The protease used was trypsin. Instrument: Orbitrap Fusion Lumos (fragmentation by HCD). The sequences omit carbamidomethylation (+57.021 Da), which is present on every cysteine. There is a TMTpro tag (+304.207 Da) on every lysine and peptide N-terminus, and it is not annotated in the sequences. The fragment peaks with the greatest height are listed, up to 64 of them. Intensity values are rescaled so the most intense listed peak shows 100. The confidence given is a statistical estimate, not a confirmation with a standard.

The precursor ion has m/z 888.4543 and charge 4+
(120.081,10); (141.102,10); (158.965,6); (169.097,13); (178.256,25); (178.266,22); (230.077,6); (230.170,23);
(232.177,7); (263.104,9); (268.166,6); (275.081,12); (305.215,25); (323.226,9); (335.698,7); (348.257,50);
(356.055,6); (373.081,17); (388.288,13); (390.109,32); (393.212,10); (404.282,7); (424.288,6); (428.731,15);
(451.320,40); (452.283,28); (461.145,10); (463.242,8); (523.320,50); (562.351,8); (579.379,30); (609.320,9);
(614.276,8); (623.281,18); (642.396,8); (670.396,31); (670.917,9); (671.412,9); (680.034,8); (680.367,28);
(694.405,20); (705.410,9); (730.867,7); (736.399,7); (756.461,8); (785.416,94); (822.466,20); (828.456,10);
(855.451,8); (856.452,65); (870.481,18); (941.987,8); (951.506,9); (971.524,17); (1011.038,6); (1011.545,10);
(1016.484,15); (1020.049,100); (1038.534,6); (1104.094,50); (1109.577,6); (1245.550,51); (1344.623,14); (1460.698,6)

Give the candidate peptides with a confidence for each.
FAFDACNDVPAPPKESSASEGADQK
Confidence in the match: very strong, 99%

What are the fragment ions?
120.081 imm F, 141.102 internal-PA-CO, 169.097 internal-PA, 230.077 internal-ND, 263.104 internal-FD, 268.166 internal-VPA, 275.081 internal-CN, 305.215 tag ion, 390.109 internal-CND, 424.288 a1, 451.320 y1, 452.283 b1, 461.145 internal-DACN, 523.320 b2, 562.351 y2-NH3, 579.379 y2, 642.396 a3, 680.367 y14+++, 694.405 y3, 736.399 y16+++, 756.461 internal-PPKE, 785.416 b4, 822.466 y5, 828.456 a5, 856.452 b5, 951.506 y6, 971.524 y13++, 1011.038 y14-H2O++, 1011.545 y14-NH3++, 1016.484 b6, 1020.049 y14++, 1038.534 y7, 1104.094 y16++, 1109.577 y8, 1245.550 b8, 1344.623 b9

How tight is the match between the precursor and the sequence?
Theoretical m/z 888.4540; mass error +0.4 ppm.

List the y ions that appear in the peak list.
y1, y2, y3, y5, y6, y7, y8, y13, y14 and y16.